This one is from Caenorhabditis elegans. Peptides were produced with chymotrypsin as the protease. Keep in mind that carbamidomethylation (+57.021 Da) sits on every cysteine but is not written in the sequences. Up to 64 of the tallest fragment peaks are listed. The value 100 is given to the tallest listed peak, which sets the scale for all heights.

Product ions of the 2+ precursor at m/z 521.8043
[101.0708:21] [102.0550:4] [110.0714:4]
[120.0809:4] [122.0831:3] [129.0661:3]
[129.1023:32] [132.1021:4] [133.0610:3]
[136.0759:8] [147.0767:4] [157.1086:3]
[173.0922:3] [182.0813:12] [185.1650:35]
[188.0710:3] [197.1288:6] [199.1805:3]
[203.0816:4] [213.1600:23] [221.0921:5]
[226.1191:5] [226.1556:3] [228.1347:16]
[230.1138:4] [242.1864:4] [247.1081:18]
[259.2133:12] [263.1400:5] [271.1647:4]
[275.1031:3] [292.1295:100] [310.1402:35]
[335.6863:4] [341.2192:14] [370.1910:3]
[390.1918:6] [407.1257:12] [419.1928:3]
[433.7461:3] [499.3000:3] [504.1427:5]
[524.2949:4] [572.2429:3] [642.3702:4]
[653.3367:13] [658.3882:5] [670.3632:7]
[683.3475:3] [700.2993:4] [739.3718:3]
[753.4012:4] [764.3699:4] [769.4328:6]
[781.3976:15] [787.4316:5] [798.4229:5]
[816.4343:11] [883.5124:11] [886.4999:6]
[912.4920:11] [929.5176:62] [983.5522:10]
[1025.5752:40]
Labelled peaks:
ion	m/z
y1 +L	132.1021
y5	658.3882
y6 +E	787.4316
y7 +V	886.4999
b4(2+)	271.1647
b5 +E	670.3632
b5(2+)	335.6863
b6 +Q	798.4229
b4-NH3	524.2949
b5-NH3	653.3367
b6-NH3	781.3976
a5	642.3702
immonium Q	101.0708
immonium E	102.0550
Potential peptides: {"RVEREQLL": "good, 90%"}
Mods: none | Formula: C44H79N15O14 | Calculated monoisotopic mass: 1041.5931 Da | Explained intensity: 15% | Source protein: ATP synthase F(0) complex subunit B2, mitochondrial (asb-2, Q19126) | Taxon: Caenorhabditis elegans | Neutral mass: 1041.594 Da | Specificity: one end was not made by the enzyme | Order not shown by the fragments: none